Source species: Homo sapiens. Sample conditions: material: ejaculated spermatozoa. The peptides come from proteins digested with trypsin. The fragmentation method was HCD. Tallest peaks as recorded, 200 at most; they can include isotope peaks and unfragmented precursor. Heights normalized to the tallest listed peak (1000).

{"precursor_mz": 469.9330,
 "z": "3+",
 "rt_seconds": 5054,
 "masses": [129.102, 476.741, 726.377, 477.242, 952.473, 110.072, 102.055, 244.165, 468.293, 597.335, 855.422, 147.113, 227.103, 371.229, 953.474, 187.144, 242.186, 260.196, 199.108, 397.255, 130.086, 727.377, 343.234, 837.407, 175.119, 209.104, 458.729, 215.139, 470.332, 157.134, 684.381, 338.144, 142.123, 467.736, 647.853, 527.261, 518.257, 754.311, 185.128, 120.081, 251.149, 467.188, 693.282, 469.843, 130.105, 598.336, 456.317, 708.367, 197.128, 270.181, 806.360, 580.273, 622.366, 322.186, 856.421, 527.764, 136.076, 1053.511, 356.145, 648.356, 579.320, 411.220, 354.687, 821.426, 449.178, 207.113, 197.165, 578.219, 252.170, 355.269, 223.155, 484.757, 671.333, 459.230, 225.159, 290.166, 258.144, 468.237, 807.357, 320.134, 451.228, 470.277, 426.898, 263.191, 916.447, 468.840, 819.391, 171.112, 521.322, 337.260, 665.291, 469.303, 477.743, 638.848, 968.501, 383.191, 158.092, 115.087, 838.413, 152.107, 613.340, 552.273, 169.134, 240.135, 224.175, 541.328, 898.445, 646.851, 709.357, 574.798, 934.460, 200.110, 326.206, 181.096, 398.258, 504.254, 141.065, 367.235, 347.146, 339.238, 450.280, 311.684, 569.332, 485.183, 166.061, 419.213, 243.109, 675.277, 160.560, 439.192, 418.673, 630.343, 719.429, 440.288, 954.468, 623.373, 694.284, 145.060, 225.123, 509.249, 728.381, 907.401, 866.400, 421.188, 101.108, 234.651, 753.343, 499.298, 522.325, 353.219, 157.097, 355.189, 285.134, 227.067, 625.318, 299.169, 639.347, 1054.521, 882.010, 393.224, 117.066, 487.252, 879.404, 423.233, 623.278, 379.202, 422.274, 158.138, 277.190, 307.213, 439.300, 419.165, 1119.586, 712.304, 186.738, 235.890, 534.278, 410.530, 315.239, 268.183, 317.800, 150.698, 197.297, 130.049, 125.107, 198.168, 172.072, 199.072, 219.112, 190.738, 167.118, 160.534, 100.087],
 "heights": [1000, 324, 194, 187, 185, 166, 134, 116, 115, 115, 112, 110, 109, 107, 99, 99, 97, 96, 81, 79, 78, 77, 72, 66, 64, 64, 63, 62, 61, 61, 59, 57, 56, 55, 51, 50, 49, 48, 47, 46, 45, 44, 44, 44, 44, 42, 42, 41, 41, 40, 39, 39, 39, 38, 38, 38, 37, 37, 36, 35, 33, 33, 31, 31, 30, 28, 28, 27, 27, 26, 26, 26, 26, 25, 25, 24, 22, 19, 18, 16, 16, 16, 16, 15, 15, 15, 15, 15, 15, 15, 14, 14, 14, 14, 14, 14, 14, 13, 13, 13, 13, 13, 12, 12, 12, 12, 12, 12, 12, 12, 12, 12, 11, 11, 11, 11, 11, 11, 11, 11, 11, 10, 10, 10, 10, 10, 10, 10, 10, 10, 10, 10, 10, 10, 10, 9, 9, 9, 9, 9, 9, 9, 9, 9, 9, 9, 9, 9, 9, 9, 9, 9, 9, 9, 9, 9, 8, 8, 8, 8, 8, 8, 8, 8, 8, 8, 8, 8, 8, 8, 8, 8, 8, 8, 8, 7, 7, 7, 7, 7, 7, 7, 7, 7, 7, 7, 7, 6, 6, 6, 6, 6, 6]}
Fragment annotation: 147.113 [y1 +K], 260.196 [y2 +L], 397.255 [y3 +H], 468.293 [y4 +A], 234.651 [y4^2], 597.335 [y5 +E], 299.169 [y5^2], 726.377 [y6 +E], 855.422 [y7 +E], 952.473 [y8 +P], 476.741 [y8^2], 1053.511 [y9 +T], 527.261 [y9^2], 647.853 [y11^2 +KL], 242.186 [b2 +IK], 355.269 [b3 +L], 456.317 [b4 +T], 277.190 [b5^2 +P], 574.798 [b10^2], 129.102 [y1-H2O], 130.086 [y1-NH3], 579.320 [y5-H2O], 290.166 [y5-H2O^2], 708.367 [y6-H2O], 709.357 [y6-NH3], 354.687 [y6-H2O^2], 837.407 [y7-H2O], 934.460 [y8-H2O], 467.736 [y8-H2O^2], 518.257 [y9-H2O^2], 638.848 [y11-H2O^2], 224.175 [b2-H2O], 225.159 [b2-NH3], 337.260 [b3-H2O], 169.134 [b3-H2O^2], 268.183 [b5-H2O^2], 320.134 [internal EAH-H2O], 322.186 [internal AHL], 338.144 [internal EAH], 343.234 [internal KLT], 356.145 [internal PEE], 440.288 [internal KLTP], 451.228 [internal EAHL], 467.188 [internal EEAH], 485.183 [internal PEEE], 693.282 [internal PEEEAH], 101.108 [imm K], 102.055 [imm E], 110.072 [imm H], 130.105 [y1-H2O isotope], 355.189 [y6-H2O^2 isotope], 398.258 [y3 isotope], 468.237 [y8-H2O^2 isotope], 477.242 [y8^2 isotope], 477.743 [y8^2 2nd isotope], 527.764 [y9^2 isotope], 598.336 [y5 isotope], 639.347 [y11-H2O^2 isotope], 648.356 [y11^2 isotope], 694.284 [internal PEEEAH isotope], 727.377 [y6 isotope], 728.381 [y6 2nd isotope], 838.413 [y7-H2O isotope], 856.421 [y7 isotope], 953.474 [y8 isotope], 1054.521 [y9 isotope]
Leading candidate: IKLTPEEEAHLK, probability 99%
PTMs: none; Chemical formula: C63H106N16O20; Calculated mass: 1406.7769 Da; Intensity explained: 62%; Cleavages seen: 11 of 11; Protein: L-lactate dehydrogenase A-like 6B (LDHAL6B, Q9BYZ2); Residues: 355-366; Species: Homo sapiens
Likely interfering peptide: IGDKEGALTAFRK, 3+, precursor 469.27. Ions: 171.112 [b2], 450.280 [y3], 521.322 [y4], 622.366 [y5], 671.333 [b7]